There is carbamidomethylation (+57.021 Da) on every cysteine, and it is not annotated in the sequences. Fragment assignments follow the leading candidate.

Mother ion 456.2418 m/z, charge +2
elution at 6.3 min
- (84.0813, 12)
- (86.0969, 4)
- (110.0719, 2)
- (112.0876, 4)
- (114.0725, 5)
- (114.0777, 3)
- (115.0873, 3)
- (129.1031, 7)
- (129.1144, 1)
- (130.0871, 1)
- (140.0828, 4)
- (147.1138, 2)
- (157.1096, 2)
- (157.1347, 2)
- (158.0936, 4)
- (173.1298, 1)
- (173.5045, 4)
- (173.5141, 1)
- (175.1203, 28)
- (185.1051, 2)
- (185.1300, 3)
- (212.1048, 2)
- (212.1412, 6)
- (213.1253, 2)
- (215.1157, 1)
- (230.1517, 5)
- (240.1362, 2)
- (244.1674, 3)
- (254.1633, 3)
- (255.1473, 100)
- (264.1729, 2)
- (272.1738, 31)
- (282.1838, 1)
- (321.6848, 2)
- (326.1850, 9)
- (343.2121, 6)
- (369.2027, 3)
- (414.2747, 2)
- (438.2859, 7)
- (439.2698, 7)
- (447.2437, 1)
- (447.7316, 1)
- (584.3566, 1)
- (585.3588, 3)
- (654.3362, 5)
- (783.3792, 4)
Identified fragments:
* 84.0813 = K-17 immonium
* 86.0969 = L/I immonium
* 110.0719 = H immonium
* 112.0876 = R-17 immonium
* 129.1144 = R immonium
* 157.1096 = y1-18
* 158.0936 = y1-17
* 175.1203 = y1
* 230.1517 = a2
* 240.1362 = b2-18
* 369.2027 = y3
* 447.7316 = precursor-17^2
* 654.3362 = y6
* 783.3792 = y7
Likeliest peptide: KEGLDGHR [firm]
Modifications: none; Theoretical neutral mass: 910.4621 Da; Intensity explained: 25%; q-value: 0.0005; Protein: Histidine biosynthesis trifunctional protein (HIS4, P00815); Protein's organism: Saccharomyces cerevisiae; Residues whose order the peaks leave open: G3-D5, G6-H7

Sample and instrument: Sample origin: Saccharomyces cerevisiae. The sample: method: nano C18 LC, Orbitrap Fusion DDA, label-free. enzyme=trypsin. Note that fragmentation was by HCD.